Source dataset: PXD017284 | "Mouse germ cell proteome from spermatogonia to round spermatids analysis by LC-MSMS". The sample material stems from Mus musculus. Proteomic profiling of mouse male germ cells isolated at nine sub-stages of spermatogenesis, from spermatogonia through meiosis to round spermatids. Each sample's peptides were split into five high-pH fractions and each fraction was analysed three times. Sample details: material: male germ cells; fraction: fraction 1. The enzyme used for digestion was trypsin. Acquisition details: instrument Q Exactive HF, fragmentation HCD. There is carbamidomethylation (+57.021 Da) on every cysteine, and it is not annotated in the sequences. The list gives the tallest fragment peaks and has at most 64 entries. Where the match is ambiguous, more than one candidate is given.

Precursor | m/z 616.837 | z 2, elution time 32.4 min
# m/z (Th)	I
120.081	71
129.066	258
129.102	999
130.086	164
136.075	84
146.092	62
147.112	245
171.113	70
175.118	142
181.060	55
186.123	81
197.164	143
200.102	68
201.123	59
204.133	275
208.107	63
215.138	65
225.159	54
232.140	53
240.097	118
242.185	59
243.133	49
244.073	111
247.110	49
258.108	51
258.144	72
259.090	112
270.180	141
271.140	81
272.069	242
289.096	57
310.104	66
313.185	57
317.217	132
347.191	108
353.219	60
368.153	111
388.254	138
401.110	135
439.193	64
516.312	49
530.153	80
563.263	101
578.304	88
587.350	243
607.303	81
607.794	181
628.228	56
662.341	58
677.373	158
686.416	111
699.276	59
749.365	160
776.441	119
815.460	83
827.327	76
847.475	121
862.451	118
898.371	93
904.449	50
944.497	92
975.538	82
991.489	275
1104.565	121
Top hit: KIEISVSEAEK
Posterior probability: 0.99
Other contenders: n/a
Modified residues: none
Intensity explained: 34%
Bond coverage: 8 of 10
Observed mass: 1231.659 Da
Explained peaks: 129.102 y1-H2O | 991.489 y9 | 147.112 y1 | 130.086 y1-NH3 | 749.365 y7 | 1104.565 y10 | 862.451 y8 | 347.191 y3 | 563.263 y5 | 258.144 y2-H2O | 353.219 b3-H2O | 242.185 b2 | 662.341 y6 | 225.159 b2-NH3
Likely interfering peptide: QCEEVAQALGK, 2+, precursor 616.80. Ions: 204.133 y2 | 289.096 b2 | 317.217 y3 | 388.254 y4 | 516.312 y5 | 587.350 y6 | 686.416 y7 | 815.460 y8 | 944.497 y9